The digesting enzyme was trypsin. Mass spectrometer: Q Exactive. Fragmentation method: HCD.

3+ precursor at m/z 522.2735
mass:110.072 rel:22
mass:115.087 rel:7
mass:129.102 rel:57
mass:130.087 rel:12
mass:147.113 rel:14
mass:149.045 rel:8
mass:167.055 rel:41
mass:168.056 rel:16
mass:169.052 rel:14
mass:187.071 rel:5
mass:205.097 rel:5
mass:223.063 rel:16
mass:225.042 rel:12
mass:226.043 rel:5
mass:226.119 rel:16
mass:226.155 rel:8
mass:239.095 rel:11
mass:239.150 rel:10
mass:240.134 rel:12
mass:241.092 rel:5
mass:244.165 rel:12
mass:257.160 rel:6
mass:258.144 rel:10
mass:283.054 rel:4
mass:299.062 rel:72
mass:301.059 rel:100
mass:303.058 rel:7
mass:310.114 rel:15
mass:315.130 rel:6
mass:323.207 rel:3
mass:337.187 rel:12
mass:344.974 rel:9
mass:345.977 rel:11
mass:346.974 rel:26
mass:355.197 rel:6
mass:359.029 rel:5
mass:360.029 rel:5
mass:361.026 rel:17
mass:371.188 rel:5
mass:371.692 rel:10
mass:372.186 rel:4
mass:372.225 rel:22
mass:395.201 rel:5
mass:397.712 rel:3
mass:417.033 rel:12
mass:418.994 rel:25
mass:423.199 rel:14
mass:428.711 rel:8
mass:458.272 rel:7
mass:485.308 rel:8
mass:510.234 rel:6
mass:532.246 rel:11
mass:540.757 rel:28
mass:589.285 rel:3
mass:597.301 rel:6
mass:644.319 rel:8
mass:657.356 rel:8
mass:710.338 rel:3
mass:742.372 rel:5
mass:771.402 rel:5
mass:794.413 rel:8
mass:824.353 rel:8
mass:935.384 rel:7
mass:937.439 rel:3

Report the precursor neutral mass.
1563.799 Da, from (m/z − 1.00728) × 3.

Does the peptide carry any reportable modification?
No, there is none to report.

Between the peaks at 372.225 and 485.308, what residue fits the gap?
They sit 113.083 apart, and that matches leucine or isoleucine (L/I) (residue mass 113.084).

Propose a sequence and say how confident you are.
1) KQDAQSLHGDIPQK - 99%

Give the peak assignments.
[(110.072, "imm. H"), (129.102, "y(1)-18"), (130.087, "y(1)-17"), (147.113, "y(1)"), (239.150, "b(2)-18"), (240.134, "b(2)-17"), (257.160, "b(2)"), (258.144, "y(2)-17"), (310.114, "internal HGD"), (315.130, "internal QDA"), (355.197, "y(3)-17"), (372.186, "b(3)"), (372.225, "y(3)"), (395.201, "internal SLHG"), (397.712, "y(7)^2"), (423.199, "internal LHGD"), (485.308, "y(4)"), (532.246, "b(10)-17^2"), (540.757, "b(10)^2"), (597.301, "b(11)^2"), (657.356, "y(6)"), (710.338, "y(13)-17^2"), (771.402, "b(7)"), (794.413, "y(7)")]

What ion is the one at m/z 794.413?
m/z 794.413 is assigned as y(7), that is, the last 7 residues (HGDIPQK), charge 1+.